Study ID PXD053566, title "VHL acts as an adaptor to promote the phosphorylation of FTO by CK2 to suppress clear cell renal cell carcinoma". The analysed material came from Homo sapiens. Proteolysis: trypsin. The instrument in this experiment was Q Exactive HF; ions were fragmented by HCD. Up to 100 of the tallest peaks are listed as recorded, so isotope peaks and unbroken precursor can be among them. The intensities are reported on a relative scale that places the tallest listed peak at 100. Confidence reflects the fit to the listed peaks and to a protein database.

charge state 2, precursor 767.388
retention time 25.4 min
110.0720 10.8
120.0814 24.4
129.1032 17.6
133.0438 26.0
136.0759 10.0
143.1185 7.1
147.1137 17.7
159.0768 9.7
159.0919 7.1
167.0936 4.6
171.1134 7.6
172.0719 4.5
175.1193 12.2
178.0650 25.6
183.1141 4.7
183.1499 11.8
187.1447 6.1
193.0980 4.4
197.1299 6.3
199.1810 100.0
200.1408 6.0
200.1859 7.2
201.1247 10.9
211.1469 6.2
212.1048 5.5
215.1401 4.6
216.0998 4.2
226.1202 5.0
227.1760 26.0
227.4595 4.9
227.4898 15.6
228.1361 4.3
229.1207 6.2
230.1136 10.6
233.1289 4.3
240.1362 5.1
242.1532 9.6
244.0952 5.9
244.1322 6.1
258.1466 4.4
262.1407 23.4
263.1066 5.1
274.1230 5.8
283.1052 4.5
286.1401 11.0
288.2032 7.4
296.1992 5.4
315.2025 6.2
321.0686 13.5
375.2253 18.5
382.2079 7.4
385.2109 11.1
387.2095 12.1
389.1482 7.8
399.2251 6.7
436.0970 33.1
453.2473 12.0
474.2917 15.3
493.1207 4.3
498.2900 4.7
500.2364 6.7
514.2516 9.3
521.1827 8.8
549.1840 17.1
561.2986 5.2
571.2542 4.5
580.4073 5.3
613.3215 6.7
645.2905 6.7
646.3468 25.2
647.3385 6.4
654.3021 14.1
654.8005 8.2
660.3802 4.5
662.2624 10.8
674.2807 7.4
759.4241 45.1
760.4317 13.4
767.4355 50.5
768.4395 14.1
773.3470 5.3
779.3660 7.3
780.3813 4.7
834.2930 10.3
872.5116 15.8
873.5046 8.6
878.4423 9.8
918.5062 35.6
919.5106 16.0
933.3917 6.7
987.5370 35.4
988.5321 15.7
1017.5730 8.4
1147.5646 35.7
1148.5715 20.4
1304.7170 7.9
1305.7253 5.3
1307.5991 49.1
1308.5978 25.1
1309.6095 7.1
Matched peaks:
147.1137  y1 +K
262.1407  y2 +D
375.2253  y3 +L
474.2917  y4 +V
646.3468  y5 +D(+57.02)
759.4241  y6 +L
872.5116  y7 +I
987.5370  y8 +D
1147.5646  y9 +C(+57.02)
1307.5991  y10 +C(+57.02)
654.3021  y10 2+
227.1760  b2 +LI
387.2095  b3 +C(+57.02)
662.2624  b5 +C(+57.02)D
129.1032  y1-H2O
244.1322  y2-H2O
645.2905  y10-H2O 2+
199.1810  a2
385.2109  LD(+57.02)V internal
389.1482  C(+57.02)DI internal
399.2251  ILD(+57.02) internal
436.0970  C(+57.02)C(+57.02)D internal
498.2900  ILD(+57.02)V internal
500.2364  D(+57.02)VLD internal
514.2516  DILD(+57.02) internal
549.1840  IC(+57.02)C(+57.02)D internal
133.0438  imm. C(cam)
200.1859  a2 iso1
654.8005  y10 2+ iso1
760.4317  y6 iso1
988.5321  y8 iso1
1148.5715  y9 iso1
1308.5978  y10 iso1
1309.6095  y10 iso2
Top candidate: LIC(+57.02)C(+57.02)DILD(+57.02)VLDK
Match confidence: 90%
Mods: carbamidomethylation on C3, carbamidomethylation on C4 and carbamidomethylation on D8; Molecular formula: C65H112N16O22S2; Backbone bonds with an ion: 10 of 11; Taxon: Homo sapiens; Measured neutral mass: 1532.761 Da